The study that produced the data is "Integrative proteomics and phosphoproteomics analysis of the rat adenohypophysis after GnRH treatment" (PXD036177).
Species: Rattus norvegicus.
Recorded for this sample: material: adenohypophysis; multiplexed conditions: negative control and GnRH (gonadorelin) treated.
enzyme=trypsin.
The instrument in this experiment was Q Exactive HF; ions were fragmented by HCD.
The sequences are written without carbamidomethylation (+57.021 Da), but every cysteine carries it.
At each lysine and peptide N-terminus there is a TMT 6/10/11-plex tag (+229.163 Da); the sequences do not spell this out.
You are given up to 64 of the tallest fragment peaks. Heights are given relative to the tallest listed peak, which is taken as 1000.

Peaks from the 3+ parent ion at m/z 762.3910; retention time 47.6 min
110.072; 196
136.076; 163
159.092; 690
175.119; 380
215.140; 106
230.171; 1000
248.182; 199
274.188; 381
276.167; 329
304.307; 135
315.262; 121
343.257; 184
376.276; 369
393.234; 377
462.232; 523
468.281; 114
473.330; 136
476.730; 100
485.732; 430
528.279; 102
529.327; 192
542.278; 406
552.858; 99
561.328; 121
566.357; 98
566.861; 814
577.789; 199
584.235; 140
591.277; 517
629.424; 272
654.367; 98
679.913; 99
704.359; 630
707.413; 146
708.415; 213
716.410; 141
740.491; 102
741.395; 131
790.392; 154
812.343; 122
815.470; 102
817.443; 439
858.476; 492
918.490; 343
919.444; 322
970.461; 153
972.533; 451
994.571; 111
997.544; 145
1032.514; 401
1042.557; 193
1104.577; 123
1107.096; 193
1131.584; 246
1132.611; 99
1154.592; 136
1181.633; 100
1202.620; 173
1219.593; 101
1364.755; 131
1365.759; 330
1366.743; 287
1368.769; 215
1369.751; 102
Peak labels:
y(1)	175.119
y(2)	274.188
y(6)	790.392
y(7)	919.444
y(8)	1032.514
y(9)	1131.584
y(10)	1202.620
b(2)	468.281
b(3)	654.367
b(4)	741.395
b(6)	970.461
b(6) 2+	485.732
b(7) 2+	542.278
b(8)	1154.592
b(8) 2+	577.789
b(10)	1366.743
b(6)-H2O 2+	476.730
H immonium	110.072
W immonium	159.092
intact tag	230.171
Peptide matches:
1. HTWSNN[Deamidated]LAVLECLQDVR	60%
2. HTWSN[Deamidated]NLAVLECLQDVR	40%
Positional isomers that this scan does not fully resolve.
Taxon: Rattus norvegicus
Measured neutral mass: 2284.151 Da